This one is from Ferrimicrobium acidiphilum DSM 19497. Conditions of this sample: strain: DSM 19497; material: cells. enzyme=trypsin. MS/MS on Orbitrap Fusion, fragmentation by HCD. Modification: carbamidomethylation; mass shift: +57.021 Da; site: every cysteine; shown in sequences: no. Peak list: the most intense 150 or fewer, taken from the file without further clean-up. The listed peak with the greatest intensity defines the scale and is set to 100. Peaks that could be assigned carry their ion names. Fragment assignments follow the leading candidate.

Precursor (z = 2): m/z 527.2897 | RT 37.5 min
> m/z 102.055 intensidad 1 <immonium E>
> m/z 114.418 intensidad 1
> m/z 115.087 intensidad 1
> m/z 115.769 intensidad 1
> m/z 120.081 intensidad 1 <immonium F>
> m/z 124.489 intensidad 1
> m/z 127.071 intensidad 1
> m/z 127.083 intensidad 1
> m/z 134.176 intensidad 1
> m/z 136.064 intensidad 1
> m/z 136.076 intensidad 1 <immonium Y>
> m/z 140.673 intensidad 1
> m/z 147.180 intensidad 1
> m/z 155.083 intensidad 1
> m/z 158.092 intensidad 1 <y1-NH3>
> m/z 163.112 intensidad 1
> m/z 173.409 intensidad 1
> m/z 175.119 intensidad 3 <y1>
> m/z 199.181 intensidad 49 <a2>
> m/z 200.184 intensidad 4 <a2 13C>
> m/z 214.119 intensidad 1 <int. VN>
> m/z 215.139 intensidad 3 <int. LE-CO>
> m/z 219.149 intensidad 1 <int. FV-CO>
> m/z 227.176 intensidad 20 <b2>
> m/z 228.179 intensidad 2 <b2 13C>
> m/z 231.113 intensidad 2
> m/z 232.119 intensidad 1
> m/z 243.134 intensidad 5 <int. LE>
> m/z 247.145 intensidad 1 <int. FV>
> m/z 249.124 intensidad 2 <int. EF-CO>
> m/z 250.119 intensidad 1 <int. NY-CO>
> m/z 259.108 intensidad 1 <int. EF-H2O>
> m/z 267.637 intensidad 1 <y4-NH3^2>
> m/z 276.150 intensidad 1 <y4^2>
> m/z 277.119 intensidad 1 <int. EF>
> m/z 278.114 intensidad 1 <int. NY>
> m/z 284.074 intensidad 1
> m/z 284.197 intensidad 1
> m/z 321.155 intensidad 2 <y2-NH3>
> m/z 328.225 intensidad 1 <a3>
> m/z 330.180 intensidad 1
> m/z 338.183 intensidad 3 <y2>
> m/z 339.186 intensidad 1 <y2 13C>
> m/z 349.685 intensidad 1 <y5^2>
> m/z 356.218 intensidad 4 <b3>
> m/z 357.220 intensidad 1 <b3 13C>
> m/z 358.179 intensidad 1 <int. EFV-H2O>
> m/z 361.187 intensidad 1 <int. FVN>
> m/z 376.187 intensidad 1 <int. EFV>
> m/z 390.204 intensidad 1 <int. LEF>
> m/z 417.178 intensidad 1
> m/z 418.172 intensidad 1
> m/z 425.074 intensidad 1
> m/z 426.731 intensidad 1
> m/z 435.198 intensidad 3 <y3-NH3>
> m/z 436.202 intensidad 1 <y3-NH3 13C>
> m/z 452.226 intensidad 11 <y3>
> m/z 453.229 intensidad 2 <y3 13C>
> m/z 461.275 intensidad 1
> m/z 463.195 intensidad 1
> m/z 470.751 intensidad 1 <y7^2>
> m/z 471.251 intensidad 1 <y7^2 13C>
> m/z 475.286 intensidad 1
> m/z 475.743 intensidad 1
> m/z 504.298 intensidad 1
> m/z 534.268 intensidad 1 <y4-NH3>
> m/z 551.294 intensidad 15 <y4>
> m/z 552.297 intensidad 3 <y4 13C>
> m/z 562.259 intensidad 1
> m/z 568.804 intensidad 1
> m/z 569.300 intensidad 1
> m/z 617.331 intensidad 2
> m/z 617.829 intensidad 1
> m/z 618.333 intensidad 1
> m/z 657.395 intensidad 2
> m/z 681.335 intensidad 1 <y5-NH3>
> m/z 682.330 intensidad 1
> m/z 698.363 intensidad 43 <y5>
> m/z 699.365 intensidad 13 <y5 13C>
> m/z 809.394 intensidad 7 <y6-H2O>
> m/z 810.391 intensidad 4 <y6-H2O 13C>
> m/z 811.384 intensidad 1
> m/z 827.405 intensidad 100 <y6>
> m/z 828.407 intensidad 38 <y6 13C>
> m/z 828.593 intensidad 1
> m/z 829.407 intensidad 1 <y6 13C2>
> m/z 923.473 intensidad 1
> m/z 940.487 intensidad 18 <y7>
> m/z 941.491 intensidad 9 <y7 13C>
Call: LLEFVNYR, probability 0.99
PTMs: none; Molecular formula: C50H76N12O13; Intensity explained: 95%; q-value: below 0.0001; Protein match: Arginine--tRNA ligase (argS, A0A0D8FYN6)